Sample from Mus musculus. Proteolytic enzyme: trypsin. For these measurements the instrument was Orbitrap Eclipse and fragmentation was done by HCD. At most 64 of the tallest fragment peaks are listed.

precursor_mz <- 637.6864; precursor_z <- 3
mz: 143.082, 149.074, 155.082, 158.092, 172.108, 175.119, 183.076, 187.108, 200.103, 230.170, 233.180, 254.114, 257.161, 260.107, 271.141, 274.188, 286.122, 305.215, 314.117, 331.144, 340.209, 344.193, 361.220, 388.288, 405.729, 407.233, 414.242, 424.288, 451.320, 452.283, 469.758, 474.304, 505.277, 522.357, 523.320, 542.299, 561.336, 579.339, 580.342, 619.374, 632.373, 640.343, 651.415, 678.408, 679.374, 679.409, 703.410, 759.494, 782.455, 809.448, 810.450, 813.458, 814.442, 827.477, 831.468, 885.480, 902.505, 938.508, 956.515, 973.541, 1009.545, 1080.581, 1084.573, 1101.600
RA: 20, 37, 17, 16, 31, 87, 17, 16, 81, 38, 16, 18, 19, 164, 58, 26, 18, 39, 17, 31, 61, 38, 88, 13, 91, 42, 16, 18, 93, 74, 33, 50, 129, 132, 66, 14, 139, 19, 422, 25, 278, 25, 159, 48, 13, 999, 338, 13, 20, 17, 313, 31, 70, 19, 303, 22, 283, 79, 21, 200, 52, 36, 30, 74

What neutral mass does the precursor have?
Taking the proton mass 1.00728 off the m/z and then multiplying by 3 gives 1910.037 Da.

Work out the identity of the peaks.
y1 +R at 175.119 | y2 +V at 274.188 | y3 +S at 361.220 | y4 +I at 474.304 | y5 +S at 561.336 | y6 +A at 632.373 | y7 +A at 703.410 | y8 +Q at 831.468 | y9 +A at 902.505 | y10 +A at 973.541 | y11 +Q at 1101.600 | b1 +(+304.21)-F at 452.283 | b2 +A at 523.320 | b3 +G at 580.342 | b4 +V at 679.409 | b5 +M at 810.450 | b6 +Q at 938.508 | b7 +A at 1009.545 | b8 +A at 1080.581 | y1-NH3 at 158.092 | y2-NH3 at 257.161 | y3-NH3 at 344.193 | y3-H2O(2+) at 172.108 | y8-H2O at 813.458 | y8-NH3 at 814.442 | y8-H2O(2+) at 407.233 | y9-NH3 at 885.480 | y10-NH3 at 956.515 | y11-NH3 at 1084.573 | y11-H2O(2+) at 542.299 | a1 at 424.288 | a4 at 651.415 | a5 at 782.455 | int(AA) at 143.082 | int(SV) at 187.108 | int(QA) at 200.103 | int(MQ) at 260.107 | int(QAA) at 271.141 | int(MQA) at 331.144 | cleaved tag at 305.215

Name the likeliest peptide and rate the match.
(+304.21)-FAGVMQAAQAASISVR, 0.99

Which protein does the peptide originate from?
Hydroxymethylglutaryl-CoA lyase, mitochondrial (Hmgcl, P38060), residues 150 to 165.